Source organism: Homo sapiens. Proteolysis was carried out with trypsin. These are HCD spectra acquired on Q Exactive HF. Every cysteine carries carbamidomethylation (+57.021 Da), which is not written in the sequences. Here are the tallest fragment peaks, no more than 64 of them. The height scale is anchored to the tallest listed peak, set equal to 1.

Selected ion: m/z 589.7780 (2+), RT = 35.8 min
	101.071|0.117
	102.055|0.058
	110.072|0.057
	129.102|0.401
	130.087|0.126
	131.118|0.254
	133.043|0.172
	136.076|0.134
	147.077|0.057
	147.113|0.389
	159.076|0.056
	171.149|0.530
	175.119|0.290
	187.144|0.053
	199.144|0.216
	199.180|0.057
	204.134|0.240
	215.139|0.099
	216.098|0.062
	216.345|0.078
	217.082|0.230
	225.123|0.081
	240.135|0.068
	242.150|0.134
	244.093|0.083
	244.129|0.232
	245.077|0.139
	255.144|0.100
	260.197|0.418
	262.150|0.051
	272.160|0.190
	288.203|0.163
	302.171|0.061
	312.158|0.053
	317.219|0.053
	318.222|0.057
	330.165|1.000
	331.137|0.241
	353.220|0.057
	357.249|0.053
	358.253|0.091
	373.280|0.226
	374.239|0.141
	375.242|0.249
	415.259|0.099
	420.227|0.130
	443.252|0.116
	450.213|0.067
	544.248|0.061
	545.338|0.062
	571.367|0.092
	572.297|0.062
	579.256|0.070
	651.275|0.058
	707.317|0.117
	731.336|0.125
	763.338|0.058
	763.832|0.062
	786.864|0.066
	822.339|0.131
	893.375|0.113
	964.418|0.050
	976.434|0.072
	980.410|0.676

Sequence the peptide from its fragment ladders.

Charge 2+ and m/z 589.7780 put the neutral mass of the precursor at 1177.541 Da.

The y ions, taken from the C-terminus, build up from water plus a proton (19.018):
y1 175.119: +156.101 = R
y(n) 450.213: +275.094 = possibly M(+15.99) + Q
y(n) 579.256: +129.043 = E
y(n) 707.317: +128.061 = Q
y(n) 822.339: +115.022 = D
y(n) 893.375: +71.036 = A
y(n) 980.410: +87.035 = S
Last y ion to whole peptide (MH+): 198.14 = perhaps V + V

Combined: [gap 198.14]SADQE[gap 275.094]R. These steps give only the mass of each gap.

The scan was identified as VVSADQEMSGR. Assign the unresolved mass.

198.14 Da is VV, whose residues add up to 198.137.
275.094 Da is MSG, whose residues add up to 275.094.
Calculated mass 1177.540 Da; observed 1177.541 Da.

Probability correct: 99%
Peaks accounted for: 980.410 y9, 171.149 a2, 175.119 y1, 199.144 b2, 822.339 y7, 101.071 immonium Q, 707.317 y6, 893.375 y8, 579.256 y5, 450.213 y4, 102.055 immonium E